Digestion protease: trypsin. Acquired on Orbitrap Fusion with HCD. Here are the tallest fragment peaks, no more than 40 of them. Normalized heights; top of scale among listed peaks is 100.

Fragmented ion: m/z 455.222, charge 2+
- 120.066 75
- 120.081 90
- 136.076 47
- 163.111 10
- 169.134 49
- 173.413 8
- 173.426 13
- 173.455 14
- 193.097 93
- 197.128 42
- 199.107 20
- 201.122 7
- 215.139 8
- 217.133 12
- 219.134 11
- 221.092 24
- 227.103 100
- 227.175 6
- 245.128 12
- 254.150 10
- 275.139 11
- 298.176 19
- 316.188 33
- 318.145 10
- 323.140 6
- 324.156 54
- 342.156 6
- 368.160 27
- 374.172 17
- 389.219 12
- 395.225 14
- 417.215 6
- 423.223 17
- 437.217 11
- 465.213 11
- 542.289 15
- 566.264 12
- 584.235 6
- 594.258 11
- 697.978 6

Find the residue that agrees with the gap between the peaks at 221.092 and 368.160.
The gap comes to 147.068. The residue that fits is phenylalanine (F), residue mass 147.068.

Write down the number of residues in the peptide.
8 residues in total.

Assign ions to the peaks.
120.066 y1+ +T, 219.134 y2+ +V, 316.188 y3+ +P, 542.289 y5+ +PE, 221.092 b2+ +GY, 368.160 b3+ +F, 465.213 b4+ +P, 594.258 b5+ +E, 201.122 y2-H2O+, 298.176 y3-H2O+, 193.097 a2+, 437.217 a4+, 566.264 a5+, 169.134 PV-CO internal, 197.128 PV internal, 199.107 PE-CO internal, 217.133 FP-CO internal, 227.103 PE internal, 245.128 FP internal, 324.156 PEP internal, 374.172 FPE internal, 423.223 PEPV internal, 120.081 F immonium, 136.076 Y immonium

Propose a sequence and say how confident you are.
GYFPEPVT
Match probability: 99%

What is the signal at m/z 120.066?
Peak at m/z 120.066, assigned y1+: the last residue (T), charge 1+.

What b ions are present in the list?
b2, b3, b4 and b5.

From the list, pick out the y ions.
y1, y2, y3 and y5.